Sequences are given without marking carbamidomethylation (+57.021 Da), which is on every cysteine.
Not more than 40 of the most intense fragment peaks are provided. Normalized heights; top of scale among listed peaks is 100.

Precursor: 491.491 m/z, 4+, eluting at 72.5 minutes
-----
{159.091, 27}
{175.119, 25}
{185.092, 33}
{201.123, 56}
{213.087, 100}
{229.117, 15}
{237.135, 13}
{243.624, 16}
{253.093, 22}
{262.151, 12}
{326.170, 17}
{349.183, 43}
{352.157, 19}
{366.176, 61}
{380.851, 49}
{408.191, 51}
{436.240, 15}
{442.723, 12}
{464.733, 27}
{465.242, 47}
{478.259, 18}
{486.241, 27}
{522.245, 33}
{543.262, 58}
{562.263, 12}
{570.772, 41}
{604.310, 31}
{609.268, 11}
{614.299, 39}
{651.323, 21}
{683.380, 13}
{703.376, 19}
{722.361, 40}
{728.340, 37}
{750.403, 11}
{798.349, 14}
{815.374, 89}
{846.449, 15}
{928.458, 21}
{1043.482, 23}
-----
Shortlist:
1) LDHVWATPDISNAGHSSR (99%)
PTMs: none; Bond coverage: 16 of 17; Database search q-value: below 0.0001; Protein: Exodeoxyribonuclease III, putative (SPO3425, Q5LMY7); Location: 222-239; Species: Ruegeria pomeroyi; Order not shown by the fragments: L1-D2
Peak annotations:
-----
{159.091, 27} W immonium
{175.119, 25} y1+
{185.092, 33} internal PD-CO
{201.123, 56} a2+
{213.087, 100} internal PD
{229.117, 15} b2+
{237.135, 13} internal HV
{243.624, 16} y4++
{253.093, 22} internal DH
{262.151, 12} y2+
{326.170, 17} internal PDI
{349.183, 43} y3+
{352.157, 19} unassigned
{366.176, 61} b3+
{380.851, 49} y11+++
{408.191, 51} y8++
{436.240, 15} unassigned
{442.723, 12} unassigned
{464.733, 27} y9++
{465.242, 47} b4+
{478.259, 18} unassigned
{486.241, 27} y4+
{522.245, 33} y10++
{543.262, 58} y5+
{562.263, 12} y11-NH3++
{570.772, 41} y11++
{604.310, 31} unassigned
{609.268, 11} unassigned
{614.299, 39} y6+
{651.323, 21} b5+
{683.380, 13} unassigned
{703.376, 19} unassigned
{722.361, 40} b6+
{728.340, 37} y7+
{750.403, 11} unassigned
{798.349, 14} y8-NH3+
{815.374, 89} y8+
{846.449, 15} unassigned
{928.458, 21} y9+
{1043.482, 23} y10+
-----

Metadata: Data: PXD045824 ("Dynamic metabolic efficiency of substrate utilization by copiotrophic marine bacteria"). Organisms in this study: Alteromonas macleodii and Ruegeria pomeroyi DSS-3. Conditions of this sample: strain: DSS-3; material: cells; medium: acetate. Digestion: trypsin. The spectra were recorded on Orbitrap Fusion.